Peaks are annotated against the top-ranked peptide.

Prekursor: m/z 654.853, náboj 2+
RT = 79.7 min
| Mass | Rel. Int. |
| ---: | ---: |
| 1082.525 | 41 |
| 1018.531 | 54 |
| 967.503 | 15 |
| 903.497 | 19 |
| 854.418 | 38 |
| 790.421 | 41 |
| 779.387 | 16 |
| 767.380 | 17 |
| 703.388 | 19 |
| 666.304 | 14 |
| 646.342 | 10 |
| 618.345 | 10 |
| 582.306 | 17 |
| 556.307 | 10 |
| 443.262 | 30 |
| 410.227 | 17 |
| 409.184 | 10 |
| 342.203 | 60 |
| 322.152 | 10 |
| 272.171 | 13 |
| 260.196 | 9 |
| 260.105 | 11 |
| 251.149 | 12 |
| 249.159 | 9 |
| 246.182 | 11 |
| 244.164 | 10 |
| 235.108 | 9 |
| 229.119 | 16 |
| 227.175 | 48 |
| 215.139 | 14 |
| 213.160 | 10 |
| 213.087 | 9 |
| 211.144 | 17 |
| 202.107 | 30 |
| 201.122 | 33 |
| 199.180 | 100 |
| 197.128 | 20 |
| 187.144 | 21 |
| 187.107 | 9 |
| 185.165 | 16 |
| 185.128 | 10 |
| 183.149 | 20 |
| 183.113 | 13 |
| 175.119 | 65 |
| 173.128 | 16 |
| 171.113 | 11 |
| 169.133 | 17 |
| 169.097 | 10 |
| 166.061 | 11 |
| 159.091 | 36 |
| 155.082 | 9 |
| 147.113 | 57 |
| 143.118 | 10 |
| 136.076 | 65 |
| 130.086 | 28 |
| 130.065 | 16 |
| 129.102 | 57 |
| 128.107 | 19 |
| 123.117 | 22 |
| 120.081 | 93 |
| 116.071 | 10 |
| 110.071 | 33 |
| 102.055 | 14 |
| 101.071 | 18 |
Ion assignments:
  175.119 y1 +R
  322.152 y2 +M[+15.9949]
  582.306 y4 +FL
  767.380 y6 +NA
  854.418 y7 +S
  967.503 y8 +L
  1082.525 y9 +D
  227.175 b2 +IL
  342.203 b3 +D
  703.388 y6-CH4SO
  790.421 y7-CH4SO
  1018.531 y9-CH4SO
  199.180 a2
  646.342 precursor-NH3 2+
  120.081 F immonium
Top hit: ILDLSNAFLM[+15.9949]R
Assignment confidence: near certain
PTMs: oxidation on M10; Chemical formula: C58H97N15O17S; Monoisotopic mass: 1307.6908 Da; Intensity explained: 41%; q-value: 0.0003; Neutral mass: 1307.691 Da; Residues whose order the peaks leave open: N6-A7, F8-L9

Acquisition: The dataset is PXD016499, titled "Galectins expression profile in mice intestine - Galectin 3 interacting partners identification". organism=Mus musculus. Recorded for this sample: strain: C57BL/6; material: jejunum enterocytes. Digestion of the proteins employed trypsin. The peptide ions were fragmented by HCD.